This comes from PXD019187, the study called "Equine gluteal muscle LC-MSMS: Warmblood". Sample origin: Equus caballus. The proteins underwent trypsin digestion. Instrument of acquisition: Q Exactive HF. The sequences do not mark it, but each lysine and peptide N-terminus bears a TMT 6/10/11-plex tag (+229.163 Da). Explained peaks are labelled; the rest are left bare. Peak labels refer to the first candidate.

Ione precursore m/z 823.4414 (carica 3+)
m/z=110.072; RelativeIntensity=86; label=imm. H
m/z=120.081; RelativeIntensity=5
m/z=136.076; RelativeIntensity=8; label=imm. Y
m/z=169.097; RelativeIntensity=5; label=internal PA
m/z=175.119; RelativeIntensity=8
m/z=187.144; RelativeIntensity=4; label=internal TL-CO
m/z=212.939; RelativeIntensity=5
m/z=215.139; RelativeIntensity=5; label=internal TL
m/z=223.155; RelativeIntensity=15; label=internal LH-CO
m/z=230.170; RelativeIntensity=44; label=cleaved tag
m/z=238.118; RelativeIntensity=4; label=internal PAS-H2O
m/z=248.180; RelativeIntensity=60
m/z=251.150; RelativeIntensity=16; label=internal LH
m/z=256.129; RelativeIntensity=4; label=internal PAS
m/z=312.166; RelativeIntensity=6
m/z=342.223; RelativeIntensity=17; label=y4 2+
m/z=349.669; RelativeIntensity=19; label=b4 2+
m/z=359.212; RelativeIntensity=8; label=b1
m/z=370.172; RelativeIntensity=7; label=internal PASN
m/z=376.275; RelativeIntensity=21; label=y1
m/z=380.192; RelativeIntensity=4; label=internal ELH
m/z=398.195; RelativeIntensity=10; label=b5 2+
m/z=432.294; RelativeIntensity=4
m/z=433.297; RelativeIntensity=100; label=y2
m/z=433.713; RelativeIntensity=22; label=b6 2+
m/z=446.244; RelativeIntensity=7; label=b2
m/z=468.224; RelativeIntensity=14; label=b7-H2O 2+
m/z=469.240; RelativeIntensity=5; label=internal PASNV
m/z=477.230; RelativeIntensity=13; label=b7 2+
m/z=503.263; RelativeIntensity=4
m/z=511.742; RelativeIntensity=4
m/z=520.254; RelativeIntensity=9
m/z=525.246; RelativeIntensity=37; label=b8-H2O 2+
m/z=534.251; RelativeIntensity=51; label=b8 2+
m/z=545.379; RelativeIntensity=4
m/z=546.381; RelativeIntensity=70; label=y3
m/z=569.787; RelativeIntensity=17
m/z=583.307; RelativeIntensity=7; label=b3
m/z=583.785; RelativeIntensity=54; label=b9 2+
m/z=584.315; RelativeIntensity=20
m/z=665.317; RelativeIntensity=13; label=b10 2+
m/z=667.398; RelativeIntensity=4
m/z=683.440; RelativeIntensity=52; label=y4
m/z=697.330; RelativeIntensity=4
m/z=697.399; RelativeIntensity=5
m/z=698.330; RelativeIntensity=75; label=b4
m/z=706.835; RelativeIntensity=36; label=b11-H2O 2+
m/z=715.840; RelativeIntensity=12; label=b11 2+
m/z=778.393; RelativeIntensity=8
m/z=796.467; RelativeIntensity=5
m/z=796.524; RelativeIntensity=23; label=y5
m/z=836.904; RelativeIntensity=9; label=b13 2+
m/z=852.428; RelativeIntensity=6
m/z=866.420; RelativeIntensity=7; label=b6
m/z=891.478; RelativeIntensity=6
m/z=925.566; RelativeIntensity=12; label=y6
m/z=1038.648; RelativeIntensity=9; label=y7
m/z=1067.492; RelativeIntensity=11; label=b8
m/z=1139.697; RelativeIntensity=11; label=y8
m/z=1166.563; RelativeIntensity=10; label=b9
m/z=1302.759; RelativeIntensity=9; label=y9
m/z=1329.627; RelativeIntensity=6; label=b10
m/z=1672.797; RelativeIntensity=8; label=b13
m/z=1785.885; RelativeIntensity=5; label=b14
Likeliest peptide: ESHDPASNVYTLELHIGK - very strong
Mods: only the fixed ones
Molecular formula: C104[13C]8H176N26[15N]2O34
Monoisotopic mass: 2467.3113 Da
Mass error: -3.6 ppm
Protein: Myosin-binding protein C, fast-type (MYBPC2, A0A3Q2KR66)
Organism: Equus caballus
Neutral mass: 2467.302 Da